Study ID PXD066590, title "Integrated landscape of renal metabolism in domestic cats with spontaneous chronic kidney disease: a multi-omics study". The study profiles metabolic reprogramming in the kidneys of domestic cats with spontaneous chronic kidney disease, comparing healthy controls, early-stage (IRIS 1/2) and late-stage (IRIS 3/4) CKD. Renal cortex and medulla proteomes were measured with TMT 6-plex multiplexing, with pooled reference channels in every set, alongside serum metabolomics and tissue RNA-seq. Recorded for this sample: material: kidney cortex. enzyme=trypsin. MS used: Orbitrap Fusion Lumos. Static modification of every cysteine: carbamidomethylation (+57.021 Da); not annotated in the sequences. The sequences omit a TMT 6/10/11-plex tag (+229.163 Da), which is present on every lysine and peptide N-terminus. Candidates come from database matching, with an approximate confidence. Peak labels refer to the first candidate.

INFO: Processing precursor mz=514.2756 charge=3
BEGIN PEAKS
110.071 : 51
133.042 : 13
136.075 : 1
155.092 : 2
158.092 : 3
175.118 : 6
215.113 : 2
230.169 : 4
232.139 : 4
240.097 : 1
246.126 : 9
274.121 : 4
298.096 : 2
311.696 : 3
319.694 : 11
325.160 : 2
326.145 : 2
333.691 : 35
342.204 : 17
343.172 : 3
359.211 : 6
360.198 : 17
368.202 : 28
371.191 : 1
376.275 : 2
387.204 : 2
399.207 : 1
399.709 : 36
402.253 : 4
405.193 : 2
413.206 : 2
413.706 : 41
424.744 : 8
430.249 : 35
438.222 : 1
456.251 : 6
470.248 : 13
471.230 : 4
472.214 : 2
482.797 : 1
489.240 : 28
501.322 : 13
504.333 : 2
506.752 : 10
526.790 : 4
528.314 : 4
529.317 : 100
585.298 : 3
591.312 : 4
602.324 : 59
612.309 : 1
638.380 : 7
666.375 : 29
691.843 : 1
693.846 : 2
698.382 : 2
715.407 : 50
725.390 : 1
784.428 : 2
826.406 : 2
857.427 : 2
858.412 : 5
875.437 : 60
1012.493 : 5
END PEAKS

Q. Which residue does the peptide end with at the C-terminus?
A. It is arginine (R).

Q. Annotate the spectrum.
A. 175.12 = y1 +R, 232.14 = y2 +G, 360.20 = y3 +Q, 489.24 = y4 +E, 602.32 = y5 +L, 715.41 = y6 +L, 875.44 = y7 +C, 438.22 = y7++, 1012.49 = y8 +H, 506.75 = y8++, 371.19 = y9+++ +V, 359.21 = b1 +E, 430.25 = b2 +A, 529.32 = b3 +V, 666.38 = b4 +H, 333.69 = b4++, 826.41 = b5 +C, 413.71 = b5++, 470.25 = b6++ +L, 526.79 = b7++ +L, 591.31 = b8++ +E, 158.09 = y1-NH3, 215.11 = y2-NH3, 343.17 = y3-NH3, 471.23 = y4-H2O, 472.21 = y4-NH3, 585.30 = y5-NH3, 698.38 = y6-NH3, 857.43 = y7-H2O, 858.41 = y7-NH3, 402.25 = a2, 501.32 = a3, 638.38 = a4, 246.13 = int. CL-CO, 274.12 = int. CL, 298.10 = int. HC, 387.20 = int. CLL, 110.07 = imm. H, 133.04 = imm. C(cam), 230.17 = cleaved tag

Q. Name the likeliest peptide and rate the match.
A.
  EAVHCLLEQGR - 99%